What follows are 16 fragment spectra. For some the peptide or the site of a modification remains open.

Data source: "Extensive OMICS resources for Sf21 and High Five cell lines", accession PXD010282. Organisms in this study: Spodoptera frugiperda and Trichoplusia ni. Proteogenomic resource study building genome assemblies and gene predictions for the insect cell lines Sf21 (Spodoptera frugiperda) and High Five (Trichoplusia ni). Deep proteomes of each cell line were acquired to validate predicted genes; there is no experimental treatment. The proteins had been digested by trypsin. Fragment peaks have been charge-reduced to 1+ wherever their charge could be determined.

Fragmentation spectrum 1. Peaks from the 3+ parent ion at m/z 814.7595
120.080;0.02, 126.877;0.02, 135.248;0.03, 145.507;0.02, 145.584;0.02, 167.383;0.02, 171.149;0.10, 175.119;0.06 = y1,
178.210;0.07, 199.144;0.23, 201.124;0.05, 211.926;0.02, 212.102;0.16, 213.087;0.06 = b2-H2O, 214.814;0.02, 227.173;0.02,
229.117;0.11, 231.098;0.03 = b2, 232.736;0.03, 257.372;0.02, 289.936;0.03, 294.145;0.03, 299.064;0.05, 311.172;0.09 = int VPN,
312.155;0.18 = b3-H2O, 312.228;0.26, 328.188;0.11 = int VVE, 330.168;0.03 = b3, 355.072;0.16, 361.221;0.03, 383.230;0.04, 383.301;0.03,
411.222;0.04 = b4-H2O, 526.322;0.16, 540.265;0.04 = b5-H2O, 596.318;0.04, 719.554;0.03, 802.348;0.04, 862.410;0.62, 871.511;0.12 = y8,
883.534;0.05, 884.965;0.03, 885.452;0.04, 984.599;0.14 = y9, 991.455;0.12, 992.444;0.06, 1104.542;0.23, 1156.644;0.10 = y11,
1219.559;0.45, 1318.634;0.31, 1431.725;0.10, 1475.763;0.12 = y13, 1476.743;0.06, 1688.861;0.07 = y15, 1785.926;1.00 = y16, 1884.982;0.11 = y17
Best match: ETVVEVPNVTW(diox)GDIGGLQNVKR
Probability: 0.40
Runners-up: none

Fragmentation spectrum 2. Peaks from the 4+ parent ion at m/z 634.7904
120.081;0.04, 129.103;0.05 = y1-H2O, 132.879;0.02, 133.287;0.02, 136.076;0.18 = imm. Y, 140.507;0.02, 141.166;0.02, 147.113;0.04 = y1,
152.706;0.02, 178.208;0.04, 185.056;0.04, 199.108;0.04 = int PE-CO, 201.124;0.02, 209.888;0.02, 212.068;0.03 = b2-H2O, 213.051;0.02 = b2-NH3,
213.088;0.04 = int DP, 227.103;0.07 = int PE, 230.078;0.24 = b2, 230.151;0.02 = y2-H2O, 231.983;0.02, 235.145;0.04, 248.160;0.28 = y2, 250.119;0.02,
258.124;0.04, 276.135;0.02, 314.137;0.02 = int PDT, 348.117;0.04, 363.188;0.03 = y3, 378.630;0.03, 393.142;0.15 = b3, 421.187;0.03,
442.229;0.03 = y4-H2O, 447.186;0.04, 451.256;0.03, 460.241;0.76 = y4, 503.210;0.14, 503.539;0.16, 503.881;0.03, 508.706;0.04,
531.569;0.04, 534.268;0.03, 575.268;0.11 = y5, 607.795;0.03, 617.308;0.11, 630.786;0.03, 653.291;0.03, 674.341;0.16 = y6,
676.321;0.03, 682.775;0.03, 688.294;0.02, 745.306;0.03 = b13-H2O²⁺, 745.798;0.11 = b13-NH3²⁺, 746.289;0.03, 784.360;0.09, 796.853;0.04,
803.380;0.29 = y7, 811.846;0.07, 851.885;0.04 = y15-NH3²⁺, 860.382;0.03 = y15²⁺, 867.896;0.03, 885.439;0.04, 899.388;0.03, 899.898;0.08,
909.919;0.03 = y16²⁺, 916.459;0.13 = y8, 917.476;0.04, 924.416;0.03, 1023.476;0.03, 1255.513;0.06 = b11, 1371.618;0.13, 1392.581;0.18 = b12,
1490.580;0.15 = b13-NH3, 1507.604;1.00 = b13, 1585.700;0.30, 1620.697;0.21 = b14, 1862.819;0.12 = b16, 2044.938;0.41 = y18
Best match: DNYVPEVSALEHDIIEVDPDTK with a calcium ion in place of two protons (+37.947 Da) (unlocalised)
Probability: 0.90
Runners-up: none

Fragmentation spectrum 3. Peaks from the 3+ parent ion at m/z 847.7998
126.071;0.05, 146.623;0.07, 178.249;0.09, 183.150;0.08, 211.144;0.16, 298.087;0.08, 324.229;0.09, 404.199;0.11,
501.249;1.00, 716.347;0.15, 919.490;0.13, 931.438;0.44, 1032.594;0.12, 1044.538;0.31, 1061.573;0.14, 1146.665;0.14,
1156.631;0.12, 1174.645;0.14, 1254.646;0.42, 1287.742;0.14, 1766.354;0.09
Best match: no reliable match

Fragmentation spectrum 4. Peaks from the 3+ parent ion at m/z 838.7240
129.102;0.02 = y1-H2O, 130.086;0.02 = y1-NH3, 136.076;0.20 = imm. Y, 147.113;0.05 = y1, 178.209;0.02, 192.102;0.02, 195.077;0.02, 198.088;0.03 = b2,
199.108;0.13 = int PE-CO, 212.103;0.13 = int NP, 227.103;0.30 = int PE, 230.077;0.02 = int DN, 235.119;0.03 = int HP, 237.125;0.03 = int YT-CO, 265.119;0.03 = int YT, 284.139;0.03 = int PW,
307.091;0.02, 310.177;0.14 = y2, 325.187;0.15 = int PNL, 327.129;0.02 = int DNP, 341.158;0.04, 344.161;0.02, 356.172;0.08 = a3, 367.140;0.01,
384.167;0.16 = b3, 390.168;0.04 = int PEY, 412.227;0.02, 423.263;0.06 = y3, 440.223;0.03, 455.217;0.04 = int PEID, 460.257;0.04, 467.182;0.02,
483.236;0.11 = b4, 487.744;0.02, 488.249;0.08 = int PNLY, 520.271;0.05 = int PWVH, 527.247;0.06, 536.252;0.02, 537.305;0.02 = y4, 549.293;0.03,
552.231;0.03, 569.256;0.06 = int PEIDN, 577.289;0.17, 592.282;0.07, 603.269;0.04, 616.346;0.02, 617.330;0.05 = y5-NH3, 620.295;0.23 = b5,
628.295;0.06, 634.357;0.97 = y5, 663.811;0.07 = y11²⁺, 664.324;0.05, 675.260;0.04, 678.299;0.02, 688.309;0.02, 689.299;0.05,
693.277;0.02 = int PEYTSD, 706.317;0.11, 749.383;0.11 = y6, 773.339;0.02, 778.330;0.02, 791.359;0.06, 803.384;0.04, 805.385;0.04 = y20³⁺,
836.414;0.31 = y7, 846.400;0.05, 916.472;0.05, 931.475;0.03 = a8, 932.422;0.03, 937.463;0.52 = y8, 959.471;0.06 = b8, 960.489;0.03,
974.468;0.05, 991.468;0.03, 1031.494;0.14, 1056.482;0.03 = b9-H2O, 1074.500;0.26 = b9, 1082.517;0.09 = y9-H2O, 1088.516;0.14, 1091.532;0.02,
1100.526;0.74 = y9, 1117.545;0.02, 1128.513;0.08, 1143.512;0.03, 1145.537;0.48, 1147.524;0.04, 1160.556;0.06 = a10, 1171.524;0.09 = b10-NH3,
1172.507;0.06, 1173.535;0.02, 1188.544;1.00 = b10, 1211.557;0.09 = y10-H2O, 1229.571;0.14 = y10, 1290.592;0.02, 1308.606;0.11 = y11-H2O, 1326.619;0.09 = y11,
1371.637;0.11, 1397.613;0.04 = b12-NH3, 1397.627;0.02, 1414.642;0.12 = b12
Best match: (carb)-GPWVHPEIDNPEYTSDPNLYK
Probability: 0.85
Runners-up: none
Elemental formula: C114H160N28O37 | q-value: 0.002 | Source protein: Calreticulin (LOC113502294, A0A7E5WGW4) | Species: Trichoplusia ni

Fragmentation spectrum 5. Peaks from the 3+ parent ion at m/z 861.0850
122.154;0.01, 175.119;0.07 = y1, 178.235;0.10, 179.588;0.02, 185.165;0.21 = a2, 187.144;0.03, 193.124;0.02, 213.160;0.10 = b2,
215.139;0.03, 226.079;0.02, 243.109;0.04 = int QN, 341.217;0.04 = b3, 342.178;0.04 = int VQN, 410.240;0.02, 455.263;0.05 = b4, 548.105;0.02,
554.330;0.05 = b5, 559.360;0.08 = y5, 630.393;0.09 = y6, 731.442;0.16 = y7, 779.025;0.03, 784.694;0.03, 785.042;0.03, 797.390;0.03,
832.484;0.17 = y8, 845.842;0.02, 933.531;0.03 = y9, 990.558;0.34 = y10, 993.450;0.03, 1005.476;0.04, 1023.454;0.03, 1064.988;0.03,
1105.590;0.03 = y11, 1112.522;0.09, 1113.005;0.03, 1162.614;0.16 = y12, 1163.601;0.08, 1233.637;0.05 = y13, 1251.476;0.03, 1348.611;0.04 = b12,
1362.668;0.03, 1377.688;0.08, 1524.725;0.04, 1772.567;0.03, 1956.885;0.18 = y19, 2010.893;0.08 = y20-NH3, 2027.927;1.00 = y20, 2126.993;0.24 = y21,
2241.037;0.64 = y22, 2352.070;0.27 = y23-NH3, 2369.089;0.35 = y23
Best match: LVQNVANNTNEEAGDGTTTATVLAR with a sodium ion in place of a proton (+21.982 Da) (unlocalised)
Probability: 0.90
Runners-up: none

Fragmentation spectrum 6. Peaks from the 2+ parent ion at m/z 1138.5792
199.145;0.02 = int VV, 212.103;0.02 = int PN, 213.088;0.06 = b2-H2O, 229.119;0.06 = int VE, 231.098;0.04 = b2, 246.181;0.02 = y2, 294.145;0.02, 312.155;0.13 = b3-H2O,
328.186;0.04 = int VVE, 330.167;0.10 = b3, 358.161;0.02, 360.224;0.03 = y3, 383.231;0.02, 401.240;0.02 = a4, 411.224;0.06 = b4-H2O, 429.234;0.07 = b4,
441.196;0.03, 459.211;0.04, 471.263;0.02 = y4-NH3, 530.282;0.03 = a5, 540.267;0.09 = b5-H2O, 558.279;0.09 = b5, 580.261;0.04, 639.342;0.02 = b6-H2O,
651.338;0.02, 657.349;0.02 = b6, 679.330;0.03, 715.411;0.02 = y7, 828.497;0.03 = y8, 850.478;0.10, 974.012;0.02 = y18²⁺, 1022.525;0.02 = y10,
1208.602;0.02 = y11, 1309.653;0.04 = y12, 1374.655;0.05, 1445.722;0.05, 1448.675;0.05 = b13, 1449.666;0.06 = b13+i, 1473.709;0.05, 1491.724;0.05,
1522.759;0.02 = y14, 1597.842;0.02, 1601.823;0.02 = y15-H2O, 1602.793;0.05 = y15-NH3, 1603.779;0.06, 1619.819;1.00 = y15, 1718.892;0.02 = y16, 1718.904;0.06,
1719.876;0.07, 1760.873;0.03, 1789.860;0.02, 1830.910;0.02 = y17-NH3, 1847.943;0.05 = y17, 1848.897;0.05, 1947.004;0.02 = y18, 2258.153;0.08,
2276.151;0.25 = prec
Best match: ETVVEVPNVTWGDIGGLQNVK plus a sodium ion in place of a proton (+21.982 Da), site not determined
Probability: 0.90
Runners-up: none

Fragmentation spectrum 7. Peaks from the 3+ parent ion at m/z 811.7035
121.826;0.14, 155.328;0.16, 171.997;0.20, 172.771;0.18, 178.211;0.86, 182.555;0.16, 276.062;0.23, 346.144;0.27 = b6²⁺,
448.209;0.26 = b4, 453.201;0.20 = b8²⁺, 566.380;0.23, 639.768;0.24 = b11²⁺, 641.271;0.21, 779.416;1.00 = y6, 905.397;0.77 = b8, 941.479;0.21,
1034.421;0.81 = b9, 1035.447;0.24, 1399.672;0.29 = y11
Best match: RN(-nh3)GHNEVDEPM(ox)FTQPLMYQK
Probability: 0.30
Runners-up: RNGHN(-nh3)EVDEPM(ox)FTQPLMYQK (confidence 0.05)

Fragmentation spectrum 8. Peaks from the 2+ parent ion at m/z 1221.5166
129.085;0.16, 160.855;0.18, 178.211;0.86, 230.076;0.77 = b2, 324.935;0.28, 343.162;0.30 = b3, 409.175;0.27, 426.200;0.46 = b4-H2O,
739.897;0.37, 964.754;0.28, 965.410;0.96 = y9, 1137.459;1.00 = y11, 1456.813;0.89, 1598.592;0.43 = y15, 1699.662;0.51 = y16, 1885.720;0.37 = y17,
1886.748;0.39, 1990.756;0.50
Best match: DNLTLWTSDMQGDGESGETEQ(deam)K
Probability: 0.80
Runners-up: none

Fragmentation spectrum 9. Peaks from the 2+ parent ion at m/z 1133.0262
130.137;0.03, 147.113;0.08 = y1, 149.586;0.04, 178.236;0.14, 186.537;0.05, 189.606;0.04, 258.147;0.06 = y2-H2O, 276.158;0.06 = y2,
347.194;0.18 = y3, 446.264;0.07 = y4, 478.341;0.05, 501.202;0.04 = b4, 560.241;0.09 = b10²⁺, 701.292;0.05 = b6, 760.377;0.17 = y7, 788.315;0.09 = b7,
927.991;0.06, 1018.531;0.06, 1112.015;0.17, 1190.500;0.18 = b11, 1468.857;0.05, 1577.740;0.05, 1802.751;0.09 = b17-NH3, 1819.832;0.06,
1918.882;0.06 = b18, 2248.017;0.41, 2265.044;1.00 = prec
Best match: (carb)-ADRDEASPYAAMLAAQDVAEK
Probability: 0.80
Runners-up: none

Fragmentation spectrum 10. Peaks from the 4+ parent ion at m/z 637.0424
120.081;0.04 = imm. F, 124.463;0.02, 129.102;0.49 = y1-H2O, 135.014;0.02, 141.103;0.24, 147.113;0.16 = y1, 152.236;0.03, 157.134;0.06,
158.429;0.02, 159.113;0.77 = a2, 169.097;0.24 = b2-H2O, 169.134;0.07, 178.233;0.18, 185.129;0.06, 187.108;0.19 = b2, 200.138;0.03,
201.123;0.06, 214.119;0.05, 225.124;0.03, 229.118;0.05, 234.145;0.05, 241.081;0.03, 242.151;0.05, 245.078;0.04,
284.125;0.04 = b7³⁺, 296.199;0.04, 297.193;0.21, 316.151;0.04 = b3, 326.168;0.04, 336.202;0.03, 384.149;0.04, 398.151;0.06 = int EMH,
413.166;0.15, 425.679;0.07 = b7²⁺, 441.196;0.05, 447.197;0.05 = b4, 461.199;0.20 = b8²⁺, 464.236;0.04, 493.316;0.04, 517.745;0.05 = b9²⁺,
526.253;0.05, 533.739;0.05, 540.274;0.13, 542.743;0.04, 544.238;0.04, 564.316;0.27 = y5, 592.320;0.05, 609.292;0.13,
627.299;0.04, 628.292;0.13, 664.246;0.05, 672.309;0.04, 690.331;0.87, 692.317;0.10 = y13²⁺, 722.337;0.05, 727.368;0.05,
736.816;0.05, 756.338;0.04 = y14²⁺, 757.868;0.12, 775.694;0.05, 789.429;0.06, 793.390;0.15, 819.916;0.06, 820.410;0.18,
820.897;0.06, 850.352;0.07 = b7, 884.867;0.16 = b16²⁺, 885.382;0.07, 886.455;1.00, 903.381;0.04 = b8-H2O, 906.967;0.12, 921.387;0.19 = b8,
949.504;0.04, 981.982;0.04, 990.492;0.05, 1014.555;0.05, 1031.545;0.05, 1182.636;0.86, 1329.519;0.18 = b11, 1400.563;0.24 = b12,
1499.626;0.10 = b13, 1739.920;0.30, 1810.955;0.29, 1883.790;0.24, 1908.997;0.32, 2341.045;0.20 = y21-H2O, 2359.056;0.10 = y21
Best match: SVEMHHEALQEAVPGDNVGFNVK, carrying a calcium ion in place of two protons (+37.947 Da) at an undetermined site
Probability: 0.90
Runners-up: none

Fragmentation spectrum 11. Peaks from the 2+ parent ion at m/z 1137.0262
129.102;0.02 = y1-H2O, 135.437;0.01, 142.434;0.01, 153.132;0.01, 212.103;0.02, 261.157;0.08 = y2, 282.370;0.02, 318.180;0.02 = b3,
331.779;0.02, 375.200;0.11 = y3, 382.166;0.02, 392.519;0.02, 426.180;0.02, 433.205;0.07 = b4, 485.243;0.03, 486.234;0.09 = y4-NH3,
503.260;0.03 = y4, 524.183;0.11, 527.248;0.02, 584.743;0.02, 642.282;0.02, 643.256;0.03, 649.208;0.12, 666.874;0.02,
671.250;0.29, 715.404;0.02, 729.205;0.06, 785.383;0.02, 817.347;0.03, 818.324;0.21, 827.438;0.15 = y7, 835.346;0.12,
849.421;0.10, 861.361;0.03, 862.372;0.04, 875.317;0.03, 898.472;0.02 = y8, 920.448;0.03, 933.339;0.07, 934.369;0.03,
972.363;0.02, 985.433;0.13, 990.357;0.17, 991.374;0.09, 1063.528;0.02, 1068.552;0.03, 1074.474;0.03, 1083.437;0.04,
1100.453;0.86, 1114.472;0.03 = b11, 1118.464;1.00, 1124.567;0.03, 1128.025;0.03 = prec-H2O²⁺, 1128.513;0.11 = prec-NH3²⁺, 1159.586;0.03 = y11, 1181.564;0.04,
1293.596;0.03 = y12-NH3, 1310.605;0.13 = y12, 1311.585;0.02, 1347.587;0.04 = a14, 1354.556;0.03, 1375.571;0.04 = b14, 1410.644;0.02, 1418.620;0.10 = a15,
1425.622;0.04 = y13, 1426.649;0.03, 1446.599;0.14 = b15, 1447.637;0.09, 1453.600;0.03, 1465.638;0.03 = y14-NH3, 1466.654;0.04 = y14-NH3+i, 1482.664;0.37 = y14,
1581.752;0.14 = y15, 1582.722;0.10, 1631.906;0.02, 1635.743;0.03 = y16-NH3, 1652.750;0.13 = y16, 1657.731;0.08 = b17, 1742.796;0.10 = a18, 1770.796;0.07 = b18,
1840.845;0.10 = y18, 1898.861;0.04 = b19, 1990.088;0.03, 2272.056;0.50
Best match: FGLDSTAVGDEGGFAPNIQNNK + a sodium ion in place of a proton (+21.982 Da) (site open)
Probability: 0.90
Runners-up: none

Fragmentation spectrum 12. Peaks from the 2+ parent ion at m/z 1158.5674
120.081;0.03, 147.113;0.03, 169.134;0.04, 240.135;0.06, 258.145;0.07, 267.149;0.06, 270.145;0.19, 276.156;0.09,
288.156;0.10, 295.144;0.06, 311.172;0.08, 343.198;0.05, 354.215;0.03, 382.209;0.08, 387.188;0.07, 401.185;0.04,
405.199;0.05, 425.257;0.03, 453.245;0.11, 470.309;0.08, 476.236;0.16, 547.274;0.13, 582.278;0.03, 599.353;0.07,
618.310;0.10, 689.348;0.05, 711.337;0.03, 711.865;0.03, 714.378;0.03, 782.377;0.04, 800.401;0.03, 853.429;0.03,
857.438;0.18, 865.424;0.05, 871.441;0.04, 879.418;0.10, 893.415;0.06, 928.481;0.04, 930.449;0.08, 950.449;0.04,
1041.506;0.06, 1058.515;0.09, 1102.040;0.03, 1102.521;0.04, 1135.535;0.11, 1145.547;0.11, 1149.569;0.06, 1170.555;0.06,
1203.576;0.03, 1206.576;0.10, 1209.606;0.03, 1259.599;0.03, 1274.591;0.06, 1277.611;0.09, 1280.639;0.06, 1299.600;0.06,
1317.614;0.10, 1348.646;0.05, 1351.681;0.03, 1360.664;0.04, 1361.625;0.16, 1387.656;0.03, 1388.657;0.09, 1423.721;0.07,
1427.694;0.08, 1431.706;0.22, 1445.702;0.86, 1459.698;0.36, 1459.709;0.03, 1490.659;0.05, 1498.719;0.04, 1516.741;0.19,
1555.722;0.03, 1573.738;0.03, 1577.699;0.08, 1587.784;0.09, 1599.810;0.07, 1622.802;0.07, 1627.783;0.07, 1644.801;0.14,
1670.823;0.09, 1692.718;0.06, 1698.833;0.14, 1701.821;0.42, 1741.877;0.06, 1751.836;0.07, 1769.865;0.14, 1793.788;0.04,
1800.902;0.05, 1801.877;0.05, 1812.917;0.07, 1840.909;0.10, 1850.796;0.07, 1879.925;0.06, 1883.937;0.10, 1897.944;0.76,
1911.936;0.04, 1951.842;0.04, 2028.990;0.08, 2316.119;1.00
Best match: not identified

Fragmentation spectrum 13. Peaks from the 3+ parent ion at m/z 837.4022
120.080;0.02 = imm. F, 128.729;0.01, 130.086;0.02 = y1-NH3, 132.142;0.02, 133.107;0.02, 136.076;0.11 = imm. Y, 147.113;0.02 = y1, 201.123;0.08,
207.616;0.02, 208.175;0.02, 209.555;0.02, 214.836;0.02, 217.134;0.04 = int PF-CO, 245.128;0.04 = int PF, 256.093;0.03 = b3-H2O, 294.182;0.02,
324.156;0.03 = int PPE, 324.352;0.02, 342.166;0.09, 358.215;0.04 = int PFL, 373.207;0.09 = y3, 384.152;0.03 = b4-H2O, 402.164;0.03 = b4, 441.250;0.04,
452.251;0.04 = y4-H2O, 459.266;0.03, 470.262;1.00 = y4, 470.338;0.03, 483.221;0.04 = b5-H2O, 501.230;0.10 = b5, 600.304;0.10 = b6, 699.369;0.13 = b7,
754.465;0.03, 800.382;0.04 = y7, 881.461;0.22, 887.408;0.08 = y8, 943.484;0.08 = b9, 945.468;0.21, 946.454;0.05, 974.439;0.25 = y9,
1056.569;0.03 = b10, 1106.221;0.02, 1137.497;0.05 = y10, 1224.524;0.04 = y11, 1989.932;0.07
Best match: GN(deam)TQVVVPFLTESYSSSQDPPEK
Probability: 0.90
Runners-up: none
Elemental formula: C110H168N26O41 | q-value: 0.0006

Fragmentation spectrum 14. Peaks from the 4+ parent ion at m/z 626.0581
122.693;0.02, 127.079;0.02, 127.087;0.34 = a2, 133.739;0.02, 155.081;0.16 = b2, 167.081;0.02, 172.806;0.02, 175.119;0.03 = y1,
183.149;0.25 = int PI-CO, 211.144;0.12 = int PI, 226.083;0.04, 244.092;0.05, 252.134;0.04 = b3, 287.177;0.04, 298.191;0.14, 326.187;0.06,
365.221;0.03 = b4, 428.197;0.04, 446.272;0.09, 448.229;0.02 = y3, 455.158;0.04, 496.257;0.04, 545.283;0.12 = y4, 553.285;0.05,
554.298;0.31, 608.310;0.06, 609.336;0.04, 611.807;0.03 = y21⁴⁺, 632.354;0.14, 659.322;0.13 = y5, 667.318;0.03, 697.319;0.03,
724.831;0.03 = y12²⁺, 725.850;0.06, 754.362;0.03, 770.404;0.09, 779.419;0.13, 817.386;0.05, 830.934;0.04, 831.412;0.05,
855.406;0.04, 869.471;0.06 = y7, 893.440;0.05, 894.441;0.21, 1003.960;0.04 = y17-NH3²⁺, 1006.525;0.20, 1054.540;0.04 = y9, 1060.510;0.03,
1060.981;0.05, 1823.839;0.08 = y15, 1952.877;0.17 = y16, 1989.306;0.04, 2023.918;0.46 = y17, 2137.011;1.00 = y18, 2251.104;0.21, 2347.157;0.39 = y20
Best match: GPPILAEDFLDIQGQPINPWSR and a calcium ion in place of two protons (+37.947 Da), position not fixed by the fragments
Probability: 0.90
Runners-up: none

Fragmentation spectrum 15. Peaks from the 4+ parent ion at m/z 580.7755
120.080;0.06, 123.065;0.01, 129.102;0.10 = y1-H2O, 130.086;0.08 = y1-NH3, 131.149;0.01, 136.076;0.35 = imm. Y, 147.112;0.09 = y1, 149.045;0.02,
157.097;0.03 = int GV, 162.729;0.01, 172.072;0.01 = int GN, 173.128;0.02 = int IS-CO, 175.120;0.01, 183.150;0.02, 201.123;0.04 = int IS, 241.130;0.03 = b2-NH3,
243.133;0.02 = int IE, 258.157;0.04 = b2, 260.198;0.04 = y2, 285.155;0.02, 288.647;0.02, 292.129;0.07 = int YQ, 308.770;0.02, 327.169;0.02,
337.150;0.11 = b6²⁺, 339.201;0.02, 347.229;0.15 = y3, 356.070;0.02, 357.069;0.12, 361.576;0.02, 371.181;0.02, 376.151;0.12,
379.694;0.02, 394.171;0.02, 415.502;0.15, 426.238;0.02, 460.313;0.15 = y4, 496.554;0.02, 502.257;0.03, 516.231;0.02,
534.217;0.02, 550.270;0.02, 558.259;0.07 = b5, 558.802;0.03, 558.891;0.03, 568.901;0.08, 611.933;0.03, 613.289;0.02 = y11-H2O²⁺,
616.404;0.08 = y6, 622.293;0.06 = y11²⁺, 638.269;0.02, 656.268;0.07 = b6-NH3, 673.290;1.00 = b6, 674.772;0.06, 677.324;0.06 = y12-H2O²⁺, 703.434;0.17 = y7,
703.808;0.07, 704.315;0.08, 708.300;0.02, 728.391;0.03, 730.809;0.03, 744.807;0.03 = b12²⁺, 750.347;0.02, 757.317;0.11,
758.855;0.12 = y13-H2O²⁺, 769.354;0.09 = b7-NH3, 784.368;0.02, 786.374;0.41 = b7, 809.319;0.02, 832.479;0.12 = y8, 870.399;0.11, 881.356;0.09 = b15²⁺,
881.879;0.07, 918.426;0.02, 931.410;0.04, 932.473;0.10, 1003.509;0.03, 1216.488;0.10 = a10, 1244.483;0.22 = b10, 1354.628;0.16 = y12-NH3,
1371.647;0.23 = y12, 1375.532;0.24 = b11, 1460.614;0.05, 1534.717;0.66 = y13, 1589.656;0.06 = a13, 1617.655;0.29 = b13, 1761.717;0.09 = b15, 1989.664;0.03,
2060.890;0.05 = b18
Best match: TREGNDLYQEMIESGVISLK + a calcium ion in place of two protons (+37.947 Da) (site open)
Probability: 0.90
Runners-up: none

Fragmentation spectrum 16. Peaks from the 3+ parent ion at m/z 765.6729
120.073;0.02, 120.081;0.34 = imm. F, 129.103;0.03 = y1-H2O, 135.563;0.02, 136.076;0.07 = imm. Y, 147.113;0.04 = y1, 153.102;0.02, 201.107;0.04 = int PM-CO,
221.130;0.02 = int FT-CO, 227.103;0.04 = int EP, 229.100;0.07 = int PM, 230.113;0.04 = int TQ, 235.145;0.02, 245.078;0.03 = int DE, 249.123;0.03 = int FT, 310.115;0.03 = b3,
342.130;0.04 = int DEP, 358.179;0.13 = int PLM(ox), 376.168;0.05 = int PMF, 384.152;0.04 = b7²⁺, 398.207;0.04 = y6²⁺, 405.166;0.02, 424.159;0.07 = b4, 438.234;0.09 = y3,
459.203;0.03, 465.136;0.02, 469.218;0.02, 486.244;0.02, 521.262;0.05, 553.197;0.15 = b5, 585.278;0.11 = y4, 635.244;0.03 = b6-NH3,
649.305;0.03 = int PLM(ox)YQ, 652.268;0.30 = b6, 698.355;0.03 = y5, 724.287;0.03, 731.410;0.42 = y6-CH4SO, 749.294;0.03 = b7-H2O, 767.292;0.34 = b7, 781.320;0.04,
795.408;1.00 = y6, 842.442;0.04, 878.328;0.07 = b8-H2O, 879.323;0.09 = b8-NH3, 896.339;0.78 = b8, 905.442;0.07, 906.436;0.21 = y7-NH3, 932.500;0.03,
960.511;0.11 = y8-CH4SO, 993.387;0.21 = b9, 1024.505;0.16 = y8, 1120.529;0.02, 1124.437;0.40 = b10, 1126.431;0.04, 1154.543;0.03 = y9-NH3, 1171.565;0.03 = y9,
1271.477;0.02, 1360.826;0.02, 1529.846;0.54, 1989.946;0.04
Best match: N(deam)GHNEVDEPMFTQPLM(ox)YQK
Probability: 0.95
Runners-up: none
Elemental formula: C99H147N25O34S2 | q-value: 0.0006 | Source protein: 2-oxoglutarate dehydrogenase, mitochondrial (LOC113495459, A0A7E5VP95) | Species: Trichoplusia ni